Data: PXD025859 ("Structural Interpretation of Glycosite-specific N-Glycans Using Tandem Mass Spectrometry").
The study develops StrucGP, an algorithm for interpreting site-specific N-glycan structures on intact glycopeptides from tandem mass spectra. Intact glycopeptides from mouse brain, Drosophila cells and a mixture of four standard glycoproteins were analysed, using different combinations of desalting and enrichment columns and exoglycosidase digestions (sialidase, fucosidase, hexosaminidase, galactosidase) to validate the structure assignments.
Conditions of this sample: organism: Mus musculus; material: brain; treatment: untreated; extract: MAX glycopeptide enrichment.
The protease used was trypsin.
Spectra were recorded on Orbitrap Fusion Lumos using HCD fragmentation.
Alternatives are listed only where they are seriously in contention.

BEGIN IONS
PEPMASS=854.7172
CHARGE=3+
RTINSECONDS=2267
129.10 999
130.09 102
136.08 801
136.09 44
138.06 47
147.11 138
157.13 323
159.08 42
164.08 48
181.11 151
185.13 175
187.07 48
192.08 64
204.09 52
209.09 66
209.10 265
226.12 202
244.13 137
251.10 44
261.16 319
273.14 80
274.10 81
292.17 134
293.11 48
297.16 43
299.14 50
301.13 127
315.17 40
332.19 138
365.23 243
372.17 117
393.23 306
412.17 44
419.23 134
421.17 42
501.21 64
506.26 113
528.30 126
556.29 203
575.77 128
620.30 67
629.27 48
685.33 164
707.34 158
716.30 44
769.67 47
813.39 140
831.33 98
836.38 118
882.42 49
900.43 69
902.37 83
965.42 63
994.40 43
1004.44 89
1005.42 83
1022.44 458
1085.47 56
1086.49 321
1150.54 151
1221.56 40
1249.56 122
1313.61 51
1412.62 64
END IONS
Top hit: AIAHYEQSADYYKGEESNSSANK 90%
PTMs: none
Molecular formula: C109H160N30O42
Calculated monoisotopic mass: 2561.1306 Da
Share of listed intensity explained: 89%
Backbone bonds with an ion: 20 of 22
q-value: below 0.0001
Precursor neutral mass: 2561.130 Da
Residues whose order the peaks leave open: A1-I2, A9-D10
Fragment matches: y1-H2O at 129.10 | y1-NH3 at 130.09 | imm(Y) at 136.08 | y1 at 147.11 | a2 at 157.13 | internal-SA at 159.08 | internal-AH-CO at 181.11 | b2 at 185.13 | internal-AD at 187.07 | internal-AH at 209.10 | y2-NH3 at 244.13 | y2 at 261.16 | internal-HY-CO at 273.14 | internal-SAD at 274.10 | internal-YK at 292.17 | internal-YE at 293.11 | internal-HY at 301.13 | y3-NH3 at 315.17 | y3 at 332.19 | a4 at 365.23 | internal-AHY at 372.17 | b4 at 393.23 | y4 at 419.23 | internal-YEQ at 421.17 | internal-AHYE at 501.21 | y5 at 506.26 | a5 at 528.30 | b5 at 556.29 | y11++ at 575.77 | y6 at 620.30 | b6 at 685.33 | y7 at 707.34 | y20+++ at 769.67 | b7 at 813.39 | y8 at 836.38 | b8-H2O at 882.42 | b8 at 900.43 | y9 at 965.42 | y10-H2O at 1004.44 | y10-NH3 at 1005.42 | y10 at 1022.44 | y19++ at 1085.47 | b10 at 1086.49 | y11 at 1150.54 | a11 at 1221.56 | b11 at 1249.56 | y12 at 1313.61 | b12 at 1412.62